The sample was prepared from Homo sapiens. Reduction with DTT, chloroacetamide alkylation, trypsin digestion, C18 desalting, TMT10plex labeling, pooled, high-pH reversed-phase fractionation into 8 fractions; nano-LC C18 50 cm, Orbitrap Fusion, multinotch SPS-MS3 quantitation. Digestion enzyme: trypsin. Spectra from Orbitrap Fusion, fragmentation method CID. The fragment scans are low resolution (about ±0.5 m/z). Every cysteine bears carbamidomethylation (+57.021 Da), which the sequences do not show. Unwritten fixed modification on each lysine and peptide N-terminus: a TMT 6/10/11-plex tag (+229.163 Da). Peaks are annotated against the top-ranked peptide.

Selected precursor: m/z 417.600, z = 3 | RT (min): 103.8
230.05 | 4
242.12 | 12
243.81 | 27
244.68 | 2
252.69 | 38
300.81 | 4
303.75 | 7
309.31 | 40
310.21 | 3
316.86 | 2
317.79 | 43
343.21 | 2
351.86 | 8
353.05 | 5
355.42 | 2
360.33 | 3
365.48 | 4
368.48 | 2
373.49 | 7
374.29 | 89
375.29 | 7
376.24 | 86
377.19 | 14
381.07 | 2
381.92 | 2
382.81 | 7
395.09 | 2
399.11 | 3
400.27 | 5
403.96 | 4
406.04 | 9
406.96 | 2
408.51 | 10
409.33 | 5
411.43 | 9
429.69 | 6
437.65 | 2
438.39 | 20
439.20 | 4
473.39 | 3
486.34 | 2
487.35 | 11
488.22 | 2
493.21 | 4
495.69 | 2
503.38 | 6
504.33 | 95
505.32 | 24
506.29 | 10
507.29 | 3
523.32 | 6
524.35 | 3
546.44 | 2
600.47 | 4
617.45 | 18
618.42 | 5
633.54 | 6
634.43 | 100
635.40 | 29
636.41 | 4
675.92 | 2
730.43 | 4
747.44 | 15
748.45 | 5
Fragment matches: 376.24 = y1 | 504.33 = y2 | 252.69 = y2++ | 382.81 = y4++ | 487.35 = b3 | 600.47 = b4 | 747.44 = b5 | 438.39 = b6++ | 486.34 = y2-H2O | 374.29 = b5++ or b2 | 377.19 = y1 isotope | 488.22 = b3 isotope | 505.32 = y2 isotope | 748.45 = b5 isotope
Interpretation: GSLLFQK
Est. probability: 0.65
Competing matches: GSLFLQK (confidence 0.25)
The order of two neighbouring residues is in doubt.
Observed mass: 1249.778 Da